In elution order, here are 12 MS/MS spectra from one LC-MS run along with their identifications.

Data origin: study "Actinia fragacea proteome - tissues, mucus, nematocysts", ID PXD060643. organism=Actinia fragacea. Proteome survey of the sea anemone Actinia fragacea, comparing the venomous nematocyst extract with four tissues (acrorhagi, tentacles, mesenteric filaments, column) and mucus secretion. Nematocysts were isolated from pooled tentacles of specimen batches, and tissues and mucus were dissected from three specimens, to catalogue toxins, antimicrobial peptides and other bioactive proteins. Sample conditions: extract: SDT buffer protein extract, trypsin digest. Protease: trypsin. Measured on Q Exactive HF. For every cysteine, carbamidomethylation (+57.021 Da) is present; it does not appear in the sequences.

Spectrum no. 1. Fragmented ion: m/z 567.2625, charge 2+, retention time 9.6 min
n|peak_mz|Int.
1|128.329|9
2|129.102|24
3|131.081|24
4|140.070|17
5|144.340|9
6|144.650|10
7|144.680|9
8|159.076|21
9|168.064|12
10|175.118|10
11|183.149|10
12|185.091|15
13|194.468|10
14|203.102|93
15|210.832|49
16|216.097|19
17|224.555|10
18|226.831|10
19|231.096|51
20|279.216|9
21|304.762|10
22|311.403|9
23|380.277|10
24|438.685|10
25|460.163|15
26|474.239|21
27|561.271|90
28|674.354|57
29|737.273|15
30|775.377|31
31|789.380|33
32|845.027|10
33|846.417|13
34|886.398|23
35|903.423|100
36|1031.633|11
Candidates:
- TENDLSNANR - 0.99
Explained peaks: 175.12 -> y1+ | 203.10 -> a2+ | 231.10 -> b2+ | 460.16 -> b4+ | 474.24 -> y4+ | 561.27 -> y5+ | 674.35 -> y6+ | 789.38 -> y7+ | 886.40 -> y8-NH3+ | 903.42 -> y8+

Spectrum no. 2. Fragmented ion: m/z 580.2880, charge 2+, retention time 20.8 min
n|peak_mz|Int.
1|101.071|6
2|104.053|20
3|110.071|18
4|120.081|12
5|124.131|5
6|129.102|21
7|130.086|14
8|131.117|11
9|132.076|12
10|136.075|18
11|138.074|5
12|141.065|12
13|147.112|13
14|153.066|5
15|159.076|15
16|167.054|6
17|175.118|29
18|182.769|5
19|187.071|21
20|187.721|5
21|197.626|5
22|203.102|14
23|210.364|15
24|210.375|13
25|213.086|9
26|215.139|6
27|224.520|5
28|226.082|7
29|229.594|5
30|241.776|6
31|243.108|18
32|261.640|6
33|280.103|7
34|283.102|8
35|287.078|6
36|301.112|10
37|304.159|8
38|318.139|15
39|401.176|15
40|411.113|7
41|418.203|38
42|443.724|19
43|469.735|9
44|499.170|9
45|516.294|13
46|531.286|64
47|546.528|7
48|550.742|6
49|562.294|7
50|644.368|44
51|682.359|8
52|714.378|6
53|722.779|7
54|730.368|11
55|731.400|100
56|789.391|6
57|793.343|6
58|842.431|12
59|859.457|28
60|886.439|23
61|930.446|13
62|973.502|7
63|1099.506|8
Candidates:
- ADNQSLINER - 0.99
Explained peaks: 101.07 -> immonium Q | 159.08 -> a2+ | 175.12 -> y1+ | 187.07 -> b2+ | 243.11 -> internal NQ | 283.10 -> b3-H2O+ | 301.11 -> b3+ | 304.16 -> y2+ | 401.18 -> y3-NH3+ | 418.20 -> y3+ | 499.17 -> b5-NH3+ | 531.29 -> y4+ | 644.37 -> y5+ | 714.38 -> y6-NH3+ | 731.40 -> y6+ | 842.43 -> y7-NH3+ | 859.46 -> y7+ | 973.50 -> y8+

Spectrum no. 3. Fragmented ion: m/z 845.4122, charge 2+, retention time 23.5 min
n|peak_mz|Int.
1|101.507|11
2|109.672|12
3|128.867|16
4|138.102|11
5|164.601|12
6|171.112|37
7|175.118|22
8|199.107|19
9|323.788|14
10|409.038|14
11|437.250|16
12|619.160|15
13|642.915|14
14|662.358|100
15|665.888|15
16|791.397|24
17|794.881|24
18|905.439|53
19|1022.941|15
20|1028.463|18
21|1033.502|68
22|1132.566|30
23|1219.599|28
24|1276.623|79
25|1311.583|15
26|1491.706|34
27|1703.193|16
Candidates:
- TPSQGSVQNEPQYVR - 0.99
Explained peaks: 171.11 -> a2+ | 175.12 -> y1+ | 199.11 -> b2+ | 437.25 -> y3+ | 662.36 -> y5+ | 791.40 -> y6+ | 794.88 -> y14++ | 905.44 -> y7+ | 1028.46 -> b10+ | 1033.50 -> y8+ | 1132.57 -> y9+ | 1219.60 -> y10+ | 1276.62 -> y11+ | 1491.71 -> y13+

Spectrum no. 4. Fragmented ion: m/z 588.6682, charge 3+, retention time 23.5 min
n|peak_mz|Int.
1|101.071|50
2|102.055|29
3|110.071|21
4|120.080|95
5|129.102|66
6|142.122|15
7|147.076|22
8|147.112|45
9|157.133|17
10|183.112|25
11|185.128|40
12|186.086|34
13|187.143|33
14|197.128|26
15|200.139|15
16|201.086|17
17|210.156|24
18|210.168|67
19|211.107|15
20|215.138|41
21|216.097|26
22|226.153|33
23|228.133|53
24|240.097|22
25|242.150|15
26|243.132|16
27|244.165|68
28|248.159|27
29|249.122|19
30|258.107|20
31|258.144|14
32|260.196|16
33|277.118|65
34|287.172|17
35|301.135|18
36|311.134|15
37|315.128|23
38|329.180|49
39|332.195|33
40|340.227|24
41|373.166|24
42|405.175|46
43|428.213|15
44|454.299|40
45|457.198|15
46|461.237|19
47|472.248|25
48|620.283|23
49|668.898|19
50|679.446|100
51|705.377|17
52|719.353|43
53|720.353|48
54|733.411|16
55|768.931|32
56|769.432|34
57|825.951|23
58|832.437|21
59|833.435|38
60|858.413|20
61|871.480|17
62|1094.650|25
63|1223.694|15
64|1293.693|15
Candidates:
- INAEIEATKDPKPLPK - 0.99
Explained peaks: 102.06 -> immonium E | 129.10 -> y1-H2O+ | 147.11 -> y1+ | 200.14 -> a2+ | 211.11 -> b2-NH3+ | 226.15 -> y2-H2O+ | 228.13 -> b2+ | 244.17 -> y2+ | 315.13 -> internal NAE | 340.23 -> y6++ | 428.21 -> b4+ | 454.30 -> y4+ | 668.90 -> y12++ | 679.45 -> y6+ | 733.41 -> y13++ | 768.93 -> y14++ | 769.43 -> y14++ M+1 | 825.95 -> y15++ | 1094.65 -> y10+ | 1223.69 -> y11+

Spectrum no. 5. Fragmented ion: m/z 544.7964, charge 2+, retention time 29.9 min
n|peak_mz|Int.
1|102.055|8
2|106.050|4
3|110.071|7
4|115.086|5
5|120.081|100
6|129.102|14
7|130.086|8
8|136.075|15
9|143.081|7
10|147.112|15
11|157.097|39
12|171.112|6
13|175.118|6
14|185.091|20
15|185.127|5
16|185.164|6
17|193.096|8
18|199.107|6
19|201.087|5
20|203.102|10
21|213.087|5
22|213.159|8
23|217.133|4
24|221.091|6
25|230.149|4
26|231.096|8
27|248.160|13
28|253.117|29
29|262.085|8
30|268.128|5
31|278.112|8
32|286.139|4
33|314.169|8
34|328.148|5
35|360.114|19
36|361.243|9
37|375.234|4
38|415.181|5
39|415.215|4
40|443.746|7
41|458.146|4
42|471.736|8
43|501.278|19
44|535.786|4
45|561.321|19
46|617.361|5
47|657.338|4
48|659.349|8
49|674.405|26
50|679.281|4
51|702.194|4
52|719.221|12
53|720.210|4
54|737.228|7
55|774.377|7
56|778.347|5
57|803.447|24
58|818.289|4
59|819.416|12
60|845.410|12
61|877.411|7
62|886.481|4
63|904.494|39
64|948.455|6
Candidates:
- SPTEIAEITK - 0.99
Explained peaks: 102.06 -> immonium E | 129.10 -> y1-H2O+ | 130.09 -> y1-NH3+ | 147.11 -> y1+ | 157.10 -> a2+ | 185.09 -> b2+ | 230.15 -> y2-H2O+ | 248.16 -> y2+ | 268.13 -> b3-H2O+ | 286.14 -> b3+ | 314.17 -> internal EIA | 328.15 -> internal PTE | 361.24 -> y3+ | 415.18 -> b4+ | 415.22 -> internal TEIA | 443.75 -> y8-H2O++ | 501.28 -> y9++ | 535.79 -> precursor-H2O++ | 561.32 -> y5+ | 674.41 -> y6+ | 803.45 -> y7+ | 886.48 -> y8-H2O+ | 904.49 -> y8+
Further peaks fit a co-eluting peptide: AAESDLESLR (2+, m/z 545.77): 143.08 -> b2+ | 175.12 -> y1+ | 375.23 -> y3+ | 617.36 -> y5+ | 819.42 -> y7+ | 948.46 -> y8+

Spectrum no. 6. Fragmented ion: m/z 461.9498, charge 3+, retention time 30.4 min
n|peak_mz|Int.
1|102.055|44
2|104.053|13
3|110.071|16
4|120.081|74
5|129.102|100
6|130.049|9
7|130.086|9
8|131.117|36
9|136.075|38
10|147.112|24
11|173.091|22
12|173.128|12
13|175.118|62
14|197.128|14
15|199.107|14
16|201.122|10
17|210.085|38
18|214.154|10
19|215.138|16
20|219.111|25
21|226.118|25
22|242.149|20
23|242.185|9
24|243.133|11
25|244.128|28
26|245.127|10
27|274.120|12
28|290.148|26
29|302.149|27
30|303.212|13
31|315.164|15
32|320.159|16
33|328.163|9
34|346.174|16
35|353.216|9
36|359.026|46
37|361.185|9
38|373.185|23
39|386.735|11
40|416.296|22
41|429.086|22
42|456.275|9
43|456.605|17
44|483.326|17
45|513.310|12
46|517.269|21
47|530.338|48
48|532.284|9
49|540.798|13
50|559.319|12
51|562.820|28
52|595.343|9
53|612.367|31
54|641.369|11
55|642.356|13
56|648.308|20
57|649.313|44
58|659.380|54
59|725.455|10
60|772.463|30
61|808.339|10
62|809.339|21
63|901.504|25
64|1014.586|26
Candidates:
- KLQLEIENLKR - 0.99
Explained peaks: 102.06 -> immonium E | 175.12 -> y1+ | 242.19 -> b2+ | 303.21 -> y2+ | 353.22 -> b3-NH3+ | 386.74 -> y6++ | 416.30 -> y3+ | 456.28 -> precursor-NH3+++ | 483.33 -> b4+ | 513.31 -> y4-NH3+ | 530.34 -> y4+ | 562.82 -> y9-H2O++ | 595.34 -> b5-NH3+ | 612.37 -> b5+ | 641.37 -> y5-H2O+ | 642.36 -> y5-NH3+ | 659.38 -> y5+ | 725.46 -> b6+ | 772.46 -> y6+ | 901.50 -> y7+ | 1014.59 -> y8+

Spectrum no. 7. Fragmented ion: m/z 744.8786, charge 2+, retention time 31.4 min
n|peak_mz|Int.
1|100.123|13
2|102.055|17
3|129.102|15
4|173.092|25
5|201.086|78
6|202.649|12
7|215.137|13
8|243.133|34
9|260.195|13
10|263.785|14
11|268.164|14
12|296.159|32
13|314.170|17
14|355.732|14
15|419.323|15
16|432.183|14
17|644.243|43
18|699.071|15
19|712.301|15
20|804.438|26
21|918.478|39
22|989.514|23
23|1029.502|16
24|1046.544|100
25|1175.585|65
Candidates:
- EALEGANTNTEVLK - 0.99
Explained peaks: 102.06 -> a1+ | 129.10 -> y1-H2O+ | 173.09 -> a2+ | 201.09 -> b2+ | 215.14 -> internal LE-CO | 243.13 -> internal LE | 260.20 -> y2+ | 296.16 -> b3-H2O+ | 314.17 -> b3+ | 804.44 -> y7+ | 918.48 -> y8+ | 989.51 -> y9+ | 1029.50 -> y10-NH3+ | 1046.54 -> y10+ | 1175.59 -> y11+

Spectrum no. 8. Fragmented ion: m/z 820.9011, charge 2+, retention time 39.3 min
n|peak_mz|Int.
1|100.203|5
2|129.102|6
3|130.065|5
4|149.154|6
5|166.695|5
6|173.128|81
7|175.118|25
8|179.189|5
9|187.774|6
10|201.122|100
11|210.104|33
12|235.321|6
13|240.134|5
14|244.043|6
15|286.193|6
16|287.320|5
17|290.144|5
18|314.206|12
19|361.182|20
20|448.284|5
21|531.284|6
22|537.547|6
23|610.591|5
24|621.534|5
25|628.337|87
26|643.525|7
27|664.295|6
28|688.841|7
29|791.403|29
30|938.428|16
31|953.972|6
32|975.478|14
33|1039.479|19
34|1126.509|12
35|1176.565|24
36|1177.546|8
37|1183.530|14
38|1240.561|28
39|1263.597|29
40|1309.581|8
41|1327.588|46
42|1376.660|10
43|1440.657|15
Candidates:
- LSLSPNM[Oxidation]NTYLTDR - 0.90
Explained peaks: 173.13 -> a2+ | 175.12 -> y1+ | 201.12 -> b2+ | 290.14 -> y2+ | 314.21 -> b3+ | 664.30 -> y11++ | 1176.57 -> y10-CH4SO+ | 1240.56 -> y10+ | 1263.60 -> y11-CH4SO+ | 1309.58 -> y11-H2O+ | 1327.59 -> y11+

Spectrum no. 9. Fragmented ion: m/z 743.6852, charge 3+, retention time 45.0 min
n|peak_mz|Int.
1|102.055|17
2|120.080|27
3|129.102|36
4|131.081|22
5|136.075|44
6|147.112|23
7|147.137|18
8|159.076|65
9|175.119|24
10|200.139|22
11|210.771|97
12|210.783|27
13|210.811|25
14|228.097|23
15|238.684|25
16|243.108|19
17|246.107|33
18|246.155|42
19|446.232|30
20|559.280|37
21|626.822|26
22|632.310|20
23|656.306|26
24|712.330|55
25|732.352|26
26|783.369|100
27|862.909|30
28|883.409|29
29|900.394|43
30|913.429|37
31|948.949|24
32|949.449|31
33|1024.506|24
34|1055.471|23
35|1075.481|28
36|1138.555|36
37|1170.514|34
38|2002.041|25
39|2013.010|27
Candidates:
- TGSSATEDQTLNQIAHEAEAR - 0.99
Explained peaks: 102.06 -> immonium E | 131.08 -> a2+ | 159.08 -> b2+ | 175.12 -> y1+ | 228.10 -> b3-H2O+ | 243.11 -> internal NQ | 246.11 -> b3+ | 246.16 -> y2+ | 446.23 -> y4+ | 712.33 -> y6+ | 783.37 -> y7+ | 862.91 -> y15++ | 913.43 -> y16++ | 948.95 -> y17++ | 949.45 -> y17++ M+1 | 1024.51 -> y9+ | 1138.56 -> y10+

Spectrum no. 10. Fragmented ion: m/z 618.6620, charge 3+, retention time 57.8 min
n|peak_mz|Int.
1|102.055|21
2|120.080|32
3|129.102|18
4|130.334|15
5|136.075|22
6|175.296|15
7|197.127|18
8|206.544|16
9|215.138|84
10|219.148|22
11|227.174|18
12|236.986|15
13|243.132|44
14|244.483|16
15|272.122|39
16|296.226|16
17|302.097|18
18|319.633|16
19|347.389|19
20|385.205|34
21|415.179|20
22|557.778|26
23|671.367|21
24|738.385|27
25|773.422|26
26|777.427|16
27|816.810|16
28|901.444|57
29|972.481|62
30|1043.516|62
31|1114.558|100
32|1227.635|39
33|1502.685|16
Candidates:
- IEGDVILAAAYSHELPR - 0.99
Explained peaks: 102.06 -> immonium E | 136.08 -> immonium Y | 215.14 -> a2+ | 227.17 -> internal IL | 243.13 -> b2+ | 272.12 -> internal GDV | 302.10 -> internal EGD | 385.21 -> internal GDVI | 415.18 -> b4+ | 557.78 -> y10++ | 738.39 -> y6+ | 901.44 -> y7+ | 972.48 -> y8+ | 1043.52 -> y9+ | 1114.56 -> y10+ | 1227.64 -> y11+

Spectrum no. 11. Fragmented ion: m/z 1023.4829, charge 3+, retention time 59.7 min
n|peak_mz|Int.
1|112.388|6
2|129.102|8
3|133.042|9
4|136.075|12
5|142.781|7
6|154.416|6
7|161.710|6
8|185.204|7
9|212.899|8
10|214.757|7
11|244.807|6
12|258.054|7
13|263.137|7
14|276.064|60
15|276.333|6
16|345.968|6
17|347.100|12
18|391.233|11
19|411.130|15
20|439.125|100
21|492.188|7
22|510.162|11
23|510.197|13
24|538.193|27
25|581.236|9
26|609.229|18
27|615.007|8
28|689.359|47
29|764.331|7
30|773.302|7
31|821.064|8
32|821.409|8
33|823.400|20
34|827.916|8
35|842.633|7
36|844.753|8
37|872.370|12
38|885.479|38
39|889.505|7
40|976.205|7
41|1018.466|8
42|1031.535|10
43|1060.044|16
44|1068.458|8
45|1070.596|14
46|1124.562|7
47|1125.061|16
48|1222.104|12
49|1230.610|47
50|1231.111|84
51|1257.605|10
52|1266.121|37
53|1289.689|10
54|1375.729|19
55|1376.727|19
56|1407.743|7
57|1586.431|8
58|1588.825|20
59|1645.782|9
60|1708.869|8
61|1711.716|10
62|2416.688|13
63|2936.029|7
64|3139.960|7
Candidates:
- CDYVAPDEGPYNVNVSFAGKPVPNSPFK - 0.90
Explained peaks: 129.10 -> y1-H2O+ | 133.04 -> a1+ | 136.08 -> immonium Y | 258.05 -> b2-H2O+ | 263.14 -> internal YV | 276.06 -> b2+ | 391.23 -> y3+ | 411.13 -> a3+ | 439.13 -> b3+ | 510.20 -> a4+ | 538.19 -> b4+ | 581.24 -> a5+ | 609.23 -> b5+ | 689.36 -> y6+ | 885.48 -> y8+ | 1031.54 -> y19++ | 1060.04 -> y20++ | 1070.60 -> y10+ | 1124.56 -> y21++ | 1125.06 -> y21++ M+1 | 1222.10 -> y23-NH3++ | 1230.61 -> y23++ | 1231.11 -> y23++ M+1 | 1257.61 -> y24-NH3++ | 1266.12 -> y24++ | 1375.73 -> y13+ | 1376.73 -> y13+ M+1 | 1588.83 -> y15+

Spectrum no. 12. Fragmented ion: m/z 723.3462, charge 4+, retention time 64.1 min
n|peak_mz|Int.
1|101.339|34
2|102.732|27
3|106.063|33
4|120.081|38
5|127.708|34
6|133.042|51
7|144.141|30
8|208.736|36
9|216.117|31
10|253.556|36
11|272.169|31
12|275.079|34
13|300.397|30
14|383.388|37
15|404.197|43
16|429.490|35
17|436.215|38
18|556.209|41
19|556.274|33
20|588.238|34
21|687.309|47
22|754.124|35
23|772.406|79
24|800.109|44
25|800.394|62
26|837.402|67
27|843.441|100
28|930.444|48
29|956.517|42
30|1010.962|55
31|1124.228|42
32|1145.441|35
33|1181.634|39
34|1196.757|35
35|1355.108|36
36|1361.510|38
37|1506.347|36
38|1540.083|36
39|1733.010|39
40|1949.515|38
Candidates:
- AINCEVIACSVDSQYSHLAWTNVPR - 0.90
Explained peaks: 133.04 -> immonium C(cam) | 272.17 -> y2+ | 588.24 -> b5+ | 687.31 -> b6+ | 772.41 -> y6+ | 800.39 -> b7+ | 837.40 -> y14++ | 843.44 -> y7+ | 930.44 -> y16++ | 956.52 -> y8+